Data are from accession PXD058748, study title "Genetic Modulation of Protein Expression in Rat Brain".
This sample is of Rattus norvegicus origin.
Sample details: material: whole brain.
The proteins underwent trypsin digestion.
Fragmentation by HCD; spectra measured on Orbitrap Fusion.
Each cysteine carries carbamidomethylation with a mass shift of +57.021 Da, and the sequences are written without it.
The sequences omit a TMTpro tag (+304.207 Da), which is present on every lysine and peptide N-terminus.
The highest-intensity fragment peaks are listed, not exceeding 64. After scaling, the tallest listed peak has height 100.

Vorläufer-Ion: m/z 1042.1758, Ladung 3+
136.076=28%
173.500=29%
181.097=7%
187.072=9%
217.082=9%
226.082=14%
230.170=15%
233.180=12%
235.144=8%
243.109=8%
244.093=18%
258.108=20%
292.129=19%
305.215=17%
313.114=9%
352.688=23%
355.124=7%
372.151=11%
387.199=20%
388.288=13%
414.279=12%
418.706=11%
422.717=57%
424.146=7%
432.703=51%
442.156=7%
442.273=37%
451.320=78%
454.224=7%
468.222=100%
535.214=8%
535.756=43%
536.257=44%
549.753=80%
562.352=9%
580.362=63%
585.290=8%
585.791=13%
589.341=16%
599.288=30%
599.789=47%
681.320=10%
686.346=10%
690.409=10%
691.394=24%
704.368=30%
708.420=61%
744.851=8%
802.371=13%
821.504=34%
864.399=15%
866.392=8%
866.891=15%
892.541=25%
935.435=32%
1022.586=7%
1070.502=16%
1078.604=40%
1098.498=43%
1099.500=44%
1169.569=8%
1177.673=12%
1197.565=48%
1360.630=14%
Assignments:
m/z 451.320: y1 +K
m/z 580.362: y2 +E
m/z 708.420: y3 +Q
m/z 821.504: y4 +I
m/z 892.541: y5 +A
m/z 1078.604: y7 +GE
m/z 1177.673: y8 +V
m/z 442.273: b1 +H
m/z 589.341: b2 +F
m/z 704.368: b3 +D
m/z 352.688: b3++
m/z 864.399: b4 +C
m/z 432.703: b4++
m/z 935.435: b5 +A
m/z 468.222: b5++
m/z 1098.498: b6 +Y
m/z 549.753: b6++
m/z 1197.565: b7 +V
m/z 599.288: b7++
m/z 1360.630: b8 +Y
m/z 744.851: b9++ +Q
m/z 866.392: b11++ +NE
m/z 562.352: y2-H2O
m/z 690.409: y3-H2O
m/z 691.394: y3-NH3
m/z 414.279: a1
m/z 1070.502: a6
m/z 1169.569: a7
m/z 187.072: internal-GE
m/z 217.082: internal-ES
m/z 226.082: internal-NE-H2O
m/z 243.109: internal-QN
m/z 244.093: internal-NE
m/z 258.108: internal-QE
m/z 292.129: internal-YQ
m/z 372.151: internal-QNE
m/z 535.214: internal-YQNE
m/z 136.076: imm Y
m/z 305.215: cleaved tag
m/z 866.891: b11++ M+1
m/z 1099.500: b6 M+1
ID: HFDCAYVYQNESEVGEAIQEK
Posterior probability: 99%
Other possibilities: none
Mods: only the fixed ones; Calculated monoisotopic mass: 3123.5105 Da; Precursor mass error: -1.6 ppm; Intensity explained: 74%; Bonds covered: 17 of 20; Observed mass: 3123.506 Da; Order taken from the database: N10-E11, S12-E13, G15-E16